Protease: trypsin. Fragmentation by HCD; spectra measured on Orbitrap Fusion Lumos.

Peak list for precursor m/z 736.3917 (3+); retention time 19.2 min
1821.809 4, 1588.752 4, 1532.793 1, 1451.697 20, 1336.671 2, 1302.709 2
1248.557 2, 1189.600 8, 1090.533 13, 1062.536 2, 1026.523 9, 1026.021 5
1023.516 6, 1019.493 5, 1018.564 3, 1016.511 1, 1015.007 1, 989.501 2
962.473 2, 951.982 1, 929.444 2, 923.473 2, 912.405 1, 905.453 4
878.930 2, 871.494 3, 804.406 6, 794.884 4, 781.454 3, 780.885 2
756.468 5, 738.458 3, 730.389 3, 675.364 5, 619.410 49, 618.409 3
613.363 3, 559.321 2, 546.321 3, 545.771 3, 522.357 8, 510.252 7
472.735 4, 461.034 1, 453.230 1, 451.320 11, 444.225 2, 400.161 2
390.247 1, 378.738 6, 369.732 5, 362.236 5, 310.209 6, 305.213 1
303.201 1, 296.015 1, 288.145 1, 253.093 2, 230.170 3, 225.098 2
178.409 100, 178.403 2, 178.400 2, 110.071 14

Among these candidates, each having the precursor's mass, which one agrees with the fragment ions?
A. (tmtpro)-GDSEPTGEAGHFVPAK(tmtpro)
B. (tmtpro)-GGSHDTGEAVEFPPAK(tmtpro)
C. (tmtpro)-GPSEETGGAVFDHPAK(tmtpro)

C

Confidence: high
Fragment assignments:
110.07,imm. H
225.10,internal DH-CO
253.09,internal DH
305.21,whole tag
310.21,y3²⁺
362.24,b1
378.74,y4²⁺
400.16,internal FDH
451.32,y1
522.36,y2
546.32,b3
559.32,y7²⁺
619.41,y3
675.36,b4
730.39,precursor-H2O³⁺
738.46,y4-H2O
756.47,y4
794.88,b13²⁺
804.41,b5
871.49,y5
878.93,b15²⁺
905.45,b6
923.47,y15²⁺
962.47,b7
1018.56,y6
1019.49,b8
1062.54,a9
1090.53,b9
1189.60,b10
1302.71,y10
1336.67,b11
1451.70,b12
1532.79,y12
1588.75,b13